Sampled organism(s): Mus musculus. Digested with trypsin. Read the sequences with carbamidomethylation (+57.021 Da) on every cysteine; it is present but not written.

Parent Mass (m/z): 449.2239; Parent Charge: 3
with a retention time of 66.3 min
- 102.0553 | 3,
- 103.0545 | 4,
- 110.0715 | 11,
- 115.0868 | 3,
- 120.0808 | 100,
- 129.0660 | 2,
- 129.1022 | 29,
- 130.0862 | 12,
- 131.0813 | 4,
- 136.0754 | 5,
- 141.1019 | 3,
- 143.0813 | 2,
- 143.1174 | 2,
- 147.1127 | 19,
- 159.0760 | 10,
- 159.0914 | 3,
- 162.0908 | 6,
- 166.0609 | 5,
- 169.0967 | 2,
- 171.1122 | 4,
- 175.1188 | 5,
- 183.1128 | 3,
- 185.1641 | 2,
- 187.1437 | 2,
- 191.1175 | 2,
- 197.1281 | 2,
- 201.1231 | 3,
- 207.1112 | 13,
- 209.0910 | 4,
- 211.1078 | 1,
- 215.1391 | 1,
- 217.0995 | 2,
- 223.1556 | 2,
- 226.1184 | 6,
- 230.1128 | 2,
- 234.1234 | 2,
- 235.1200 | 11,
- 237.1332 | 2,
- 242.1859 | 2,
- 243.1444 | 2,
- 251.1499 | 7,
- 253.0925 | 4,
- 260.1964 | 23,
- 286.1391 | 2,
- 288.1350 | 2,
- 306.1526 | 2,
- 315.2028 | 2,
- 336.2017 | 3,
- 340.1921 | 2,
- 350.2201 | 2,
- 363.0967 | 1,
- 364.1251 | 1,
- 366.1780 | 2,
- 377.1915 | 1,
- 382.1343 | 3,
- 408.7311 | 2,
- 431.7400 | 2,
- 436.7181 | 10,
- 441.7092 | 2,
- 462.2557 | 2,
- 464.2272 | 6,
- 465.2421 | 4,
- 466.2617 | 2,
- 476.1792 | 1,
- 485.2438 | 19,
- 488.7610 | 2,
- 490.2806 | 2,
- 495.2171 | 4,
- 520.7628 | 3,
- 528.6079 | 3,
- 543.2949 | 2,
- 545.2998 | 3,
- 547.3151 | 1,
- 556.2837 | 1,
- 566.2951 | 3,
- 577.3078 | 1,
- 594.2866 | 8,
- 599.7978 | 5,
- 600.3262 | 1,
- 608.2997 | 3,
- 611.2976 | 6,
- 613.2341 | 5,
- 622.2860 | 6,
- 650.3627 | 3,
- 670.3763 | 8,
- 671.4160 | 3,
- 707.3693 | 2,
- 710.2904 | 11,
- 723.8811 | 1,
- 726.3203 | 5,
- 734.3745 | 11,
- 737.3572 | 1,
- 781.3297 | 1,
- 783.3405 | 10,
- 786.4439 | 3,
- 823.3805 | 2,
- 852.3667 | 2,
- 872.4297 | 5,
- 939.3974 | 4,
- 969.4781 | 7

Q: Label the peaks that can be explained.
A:
Imm-F: 120.0808
y1-H2O: 129.1022
y2: 260.1964
y1: 147.1127
y8++: 485.2438
a2: 207.1112
y1-NH3: 130.0862
Imm-H: 110.0715
int PHLCSD: 710.2904
int PH: 235.1200
y7++: 436.7181
int SA: 159.0760
int HL: 251.1499
y8: 969.4781
b6: 611.2976
y5: 622.2860
y7: 872.4297
y11++: 599.7978
int SA-CO: 131.0813
int AP-CO: 141.1019
y9++: 520.7628
int AA-CO: 115.0868
y2-H2O: 242.1859
b2-H2O: 217.0995
int HL-CO: 223.1556
int SAA: 230.1128
b3-H2O: 288.1350
int AA: 143.0813
int AP: 169.0967
b6++: 306.1526
y4: 462.2557
int LCSD: 476.1792
int AAPH: 377.1915
y10++: 556.2837
int CSD: 363.0967

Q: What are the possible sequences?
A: FSAAPHLCSDLK [firm]

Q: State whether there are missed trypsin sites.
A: None.

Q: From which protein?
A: Pannexin-1 (Panx1, Q9JIP4), residues 129 to 140.

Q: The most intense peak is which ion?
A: Identity of m/z 120.0808: Imm-F - the immonium ion of phenylalanine.

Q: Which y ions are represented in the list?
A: y1, y2, y4, y5, y7, y8, y9, y10 and y11.